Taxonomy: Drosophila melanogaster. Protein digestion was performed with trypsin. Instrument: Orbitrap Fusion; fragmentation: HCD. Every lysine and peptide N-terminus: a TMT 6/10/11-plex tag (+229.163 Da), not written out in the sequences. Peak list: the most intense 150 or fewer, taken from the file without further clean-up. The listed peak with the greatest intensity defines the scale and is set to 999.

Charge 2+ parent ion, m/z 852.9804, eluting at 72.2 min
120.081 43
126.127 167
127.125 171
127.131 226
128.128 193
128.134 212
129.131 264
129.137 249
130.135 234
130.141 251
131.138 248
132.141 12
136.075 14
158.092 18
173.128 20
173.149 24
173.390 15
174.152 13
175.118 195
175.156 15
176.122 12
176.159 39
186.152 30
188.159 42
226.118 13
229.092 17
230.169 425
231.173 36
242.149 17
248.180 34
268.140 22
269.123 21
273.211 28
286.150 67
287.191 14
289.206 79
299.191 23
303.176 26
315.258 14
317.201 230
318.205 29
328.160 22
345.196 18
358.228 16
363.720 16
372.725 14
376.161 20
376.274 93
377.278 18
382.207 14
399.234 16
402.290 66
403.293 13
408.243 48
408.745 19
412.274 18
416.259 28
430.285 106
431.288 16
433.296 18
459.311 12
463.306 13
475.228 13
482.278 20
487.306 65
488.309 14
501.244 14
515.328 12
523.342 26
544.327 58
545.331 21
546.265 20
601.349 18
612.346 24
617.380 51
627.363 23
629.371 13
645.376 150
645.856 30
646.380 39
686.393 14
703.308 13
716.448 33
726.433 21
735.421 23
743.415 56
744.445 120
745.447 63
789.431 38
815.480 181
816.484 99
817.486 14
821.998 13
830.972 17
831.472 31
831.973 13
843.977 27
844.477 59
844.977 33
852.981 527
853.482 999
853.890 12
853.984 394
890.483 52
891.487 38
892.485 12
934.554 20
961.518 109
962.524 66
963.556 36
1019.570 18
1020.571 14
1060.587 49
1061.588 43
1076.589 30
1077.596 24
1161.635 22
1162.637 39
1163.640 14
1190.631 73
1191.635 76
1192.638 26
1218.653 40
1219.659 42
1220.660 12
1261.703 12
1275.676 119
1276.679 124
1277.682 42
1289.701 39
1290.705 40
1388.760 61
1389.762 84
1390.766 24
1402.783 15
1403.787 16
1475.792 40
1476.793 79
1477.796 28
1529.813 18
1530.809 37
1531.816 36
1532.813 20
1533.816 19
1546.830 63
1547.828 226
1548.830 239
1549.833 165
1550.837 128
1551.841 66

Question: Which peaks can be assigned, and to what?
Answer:
175.118  y1 +R
303.176  y2 +Q
416.259  y3 +I
515.328  y4 +V
629.371  y5 +N
686.393  y6 +G
743.415  y7 +G
890.483  y8 +F
961.518  y9 +A
1060.587  y10 +V
1161.635  y11 +T
1218.653  y12 +G
1275.676  y13 +G
1388.760  y14 +L
317.201  b1 +S
430.285  b2 +L
487.306  b3 +G
544.327  b4 +G
645.376  b5 +T
744.445  b6 +V
815.480  b7 +A
1019.570  b9 +FG
1076.589  b10 +G
1190.631  b11 +N
1289.701  b12 +V
1402.783  b13 +I
158.092  y1-NH3
286.150  y2-NH3
399.234  y3-NH3
612.346  y5-NH3
412.274  b2-H2O
627.363  b5-H2O
726.433  b6-H2O
289.206  a1
402.290  a2
459.311  a3
617.380  a5
716.448  a6
1162.637  a11
1261.703  a12
843.977  p-H2O++
852.981  p++
229.092  int. GGN
242.149  int. IQ
328.160  int. GGNV
376.161  int. FGGN
120.081  imm. F
230.169  cleaved tag
126.127  reporter
127.125  reporter
127.131  reporter
128.128  reporter
128.134  reporter
129.131  reporter
129.137  reporter
130.135  reporter
130.141  reporter
131.138  reporter
132.141  reporter iso1
176.122  y1 iso1
231.173  cleaved tag iso1
318.205  b1 iso1
403.293  a2 iso1
431.288  b2 iso1
488.309  b3 iso1
545.331  b4 iso1
646.380  b5 iso1
745.447  b6 iso1
816.484  b7 iso1
817.486  b7 iso2
853.482  p++ iso1
853.984  p++ iso2
891.487  y8 iso1
892.485  y8 iso2
962.524  y9 iso1
1020.571  b9 iso1
1061.588  y10 iso1
1077.596  b10 iso1
1163.640  a11 iso1
1191.635  b11 iso1
1192.638  b11 iso2
1219.659  y12 iso1
1220.660  y12 iso2
1276.679  y13 iso1
1277.682  y13 iso2
1290.705  b12 iso1
1389.762  y14 iso1
1390.766  y14 iso2
1403.787  b13 iso1

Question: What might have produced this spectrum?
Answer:
1. SLGGTVAFGGNVIQR: almost certain

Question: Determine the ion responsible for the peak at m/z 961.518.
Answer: That's y9 at m/z 961.518, in other words the last 9 residues (AFGGNVIQR), charge 1+.

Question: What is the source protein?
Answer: aldehyde dehydrogenase (NAD(+)) (Aldh7A1, Q8SXQ1), residues 389 to 403.